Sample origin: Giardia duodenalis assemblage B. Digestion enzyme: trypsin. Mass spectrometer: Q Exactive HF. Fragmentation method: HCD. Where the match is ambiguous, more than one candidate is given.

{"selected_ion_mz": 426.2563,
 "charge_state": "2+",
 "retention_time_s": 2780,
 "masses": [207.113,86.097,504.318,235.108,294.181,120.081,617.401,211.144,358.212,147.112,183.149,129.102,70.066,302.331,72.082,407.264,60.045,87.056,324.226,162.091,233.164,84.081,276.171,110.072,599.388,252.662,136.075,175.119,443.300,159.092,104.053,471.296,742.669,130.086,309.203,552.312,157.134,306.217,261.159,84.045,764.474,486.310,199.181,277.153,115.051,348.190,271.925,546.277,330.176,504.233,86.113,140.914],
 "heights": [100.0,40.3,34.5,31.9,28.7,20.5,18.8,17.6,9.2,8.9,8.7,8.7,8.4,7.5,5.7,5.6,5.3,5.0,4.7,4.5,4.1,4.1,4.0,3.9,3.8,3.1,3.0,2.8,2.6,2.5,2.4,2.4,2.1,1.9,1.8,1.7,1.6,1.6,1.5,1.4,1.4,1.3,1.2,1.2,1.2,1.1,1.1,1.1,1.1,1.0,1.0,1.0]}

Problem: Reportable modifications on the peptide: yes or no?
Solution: No modifications to list.

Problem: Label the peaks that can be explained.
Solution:
| m/z | ion |
|---|---|
| 207.11 | a2 |
| 86.10 | imm(L/I) |
| 504.32 | y4 |
| 235.11 | b2 |
| 294.18 | y2 |
| 120.08 | imm(F) |
| 617.40 | y5 |
| 211.14 | int LP |
| 358.21 | int FLP |
| 147.11 | y1 |
| 183.15 | int LP-CO |
| 129.10 | y1-H2O |
| 70.07 | imm(P) |
| 407.26 | y3 |
| 60.05 | a1 |
| 324.23 | int LPL |
| 233.16 | int FL-CO |
| 84.08 | imm(K-NH3) |
| 276.17 | y2-H2O |
| 252.66 | y4++ |
| 471.30 | int FLPL |
| 130.09 | y1-NH3 |
| 309.20 | y5++ |
| 261.16 | int FL |
| 764.47 | y6 |
| 486.31 | y4-H2O |
| 277.15 | y2-NH3 |
| 348.19 | b3 |

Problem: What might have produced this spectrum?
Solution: SFLPLFK
How sure: 99%